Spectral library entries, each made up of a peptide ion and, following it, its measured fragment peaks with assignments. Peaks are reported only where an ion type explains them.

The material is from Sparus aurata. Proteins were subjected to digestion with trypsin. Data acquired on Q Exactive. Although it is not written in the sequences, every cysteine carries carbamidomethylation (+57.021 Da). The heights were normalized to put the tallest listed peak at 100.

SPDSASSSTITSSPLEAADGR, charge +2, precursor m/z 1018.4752
  {185.091, 9%} = b2
  {213.086, 18%} = int(PD)
  {232.139, 50%} = y2
  {282.107, 15%} = b3-H2O
  {300.117, 22%} = b3
  {347.164, 11%} = y3
  {369.138, 19%} = b4-H2O
  {387.149, 15%} = b4
  {418.204, 9%} = y4
  {440.174, 35%} = b5-H2O
  {458.186, 28%} = b5
  {489.239, 30%} = y5
  {527.208, 14%} = b6-H2O
  {545.216, 9%} = b6
  {618.281, 10%} = y6
  {802.315, 9%} = b9-H2O
  {828.415, 52%} = y8
  {915.447, 25%} = y9
  {1002.475, 36%} = y10
  {1103.526, 100%} = y11
  {1216.609, 34%} = y12
  {1317.659, 32%} = y13
  {1404.682, 38%} = y14
  {1491.719, 33%} = y15
  {1578.746, 53%} = y16
  {1649.786, 13%} = y17
ID confidence: confident, 99%

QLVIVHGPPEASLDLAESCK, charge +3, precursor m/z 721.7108
  {173.128, 54%} = int(SL-CO)
  {185.164, 88%} = int(LV-CO)
  {201.122, 47%} = int(SL)
  {213.159, 100%} = int(LV)
  {214.154, 46%} = a2
  {224.138, 29%} = b2-H2O
  {242.149, 44%} = b2
  {307.142, 26%} = y2
  {365.222, 22%} = b7-H2O++
  {394.173, 48%} = y3
  {436.291, 24%} = b4-H2O
  {523.217, 27%} = y4
  {535.358, 24%} = b5-H2O
  {594.254, 56%} = y5
  {707.336, 49%} = y6
  {708.835, 23%} = y13++
  {709.333, 26%} = y13++ isotope
  {716.036, 30%} = parent-NH3+++
  {730.427, 28%} = b7-NH3
  {822.359, 78%} = y7
  {935.450, 35%} = y8
  {961.486, 22%} = y18++
  {1022.480, 31%} = y9
  {1093.512, 24%} = y10
  {1319.610, 30%} = y12
  {1416.657, 26%} = y13
ID confidence: confident, 99%